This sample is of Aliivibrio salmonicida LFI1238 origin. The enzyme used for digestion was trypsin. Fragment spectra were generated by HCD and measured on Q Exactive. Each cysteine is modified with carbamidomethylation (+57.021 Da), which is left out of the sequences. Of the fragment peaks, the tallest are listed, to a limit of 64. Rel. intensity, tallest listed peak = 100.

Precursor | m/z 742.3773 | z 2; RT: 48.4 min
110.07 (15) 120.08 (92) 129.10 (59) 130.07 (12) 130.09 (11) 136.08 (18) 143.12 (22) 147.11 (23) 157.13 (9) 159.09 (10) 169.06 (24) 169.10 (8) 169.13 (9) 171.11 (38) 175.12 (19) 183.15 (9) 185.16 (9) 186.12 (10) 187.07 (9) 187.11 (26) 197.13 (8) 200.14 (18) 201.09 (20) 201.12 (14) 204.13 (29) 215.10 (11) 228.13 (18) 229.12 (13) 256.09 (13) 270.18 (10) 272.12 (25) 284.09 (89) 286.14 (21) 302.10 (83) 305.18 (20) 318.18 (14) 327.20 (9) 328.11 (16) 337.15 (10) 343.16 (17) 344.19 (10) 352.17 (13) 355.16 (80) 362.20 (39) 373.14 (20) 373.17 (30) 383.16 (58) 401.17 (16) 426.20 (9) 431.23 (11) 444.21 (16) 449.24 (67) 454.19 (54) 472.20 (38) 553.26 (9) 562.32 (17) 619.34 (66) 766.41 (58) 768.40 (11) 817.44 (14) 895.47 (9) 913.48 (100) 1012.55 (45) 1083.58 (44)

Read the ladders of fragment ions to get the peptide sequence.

With m/z 742.3773 and charge 2+, the precursor has a neutral mass of 1482.740 Da.

y ions: C-terminus first, starting mass water plus a proton (19.018):
y1 147.11: +128.09 = K
y2 204.13: +57.02 = G
y3 305.18: +101.05 = T
y4 362.20: +57.02 = G
y5 449.24: +87.04 = S
y6 562.32: +113.08 = L/I
y7 619.34: +57.02 = G
y8 766.41: +147.07 = F
y9 913.48: +147.07 = F
y10 1012.55: +99.07 = V
y11 1083.58: +71.03 = A
Last y -> MH+ (whole peptide): 400.17 = a stretch of undetermined residues

b ladder (N-terminus first), start = proton (1.007):
b? 187.07: +186.06 = a mass that would fit W, or A + D, or E + G
b? 302.10: +115.03 = D
b? 401.17: +99.07 = V
b? 472.20: +71.03 = A

Putting the steps together: [186.06 Da]DVAVFFGLSGTGK. This is not a full sequence. Leu and Ile weigh the same, so both are written L.

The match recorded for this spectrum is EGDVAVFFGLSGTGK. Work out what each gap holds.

186.06 = EG (calculated 186.064)
Its calculated mass is 1482.735 Da, and the precursor gives 1482.740.

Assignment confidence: firm, 99%
What each peak is: y1 = 147.11 | y2 = 204.13 | y3 = 305.18 | y4 = 362.20 | y5 = 449.24 | y6 = 562.32 | y7 = 619.34 | y8 = 766.41 | y9 = 913.48 | y10 = 1012.55 | y11 = 1083.58 | b2 = 187.07 | b3 = 302.10 | b4 = 401.17 | b5 = 472.20 | y1-H2O = 129.10 | y1-NH3 = 130.09 | y2-H2O = 186.12 | y2-NH3 = 187.11 | y4-H2O = 344.19 | y5-H2O = 431.23 | y9-H2O = 895.47 | b2-H2O = 169.06 | b3-H2O = 284.09 | b4-H2O = 383.16 | b5-H2O = 454.19 | b6-H2O = 553.26 | a4 = 373.17 | a5 = 444.21 | internal VA-CO = 143.12 | internal VA = 171.11 | internal LS = 201.12 | internal DV = 215.10 | internal VAV = 270.18 | internal GDV = 272.12 | internal DVA = 286.14 | internal AVF = 318.18 | internal GDVA = 343.16 | internal FFG = 352.17 | imm(F) = 120.08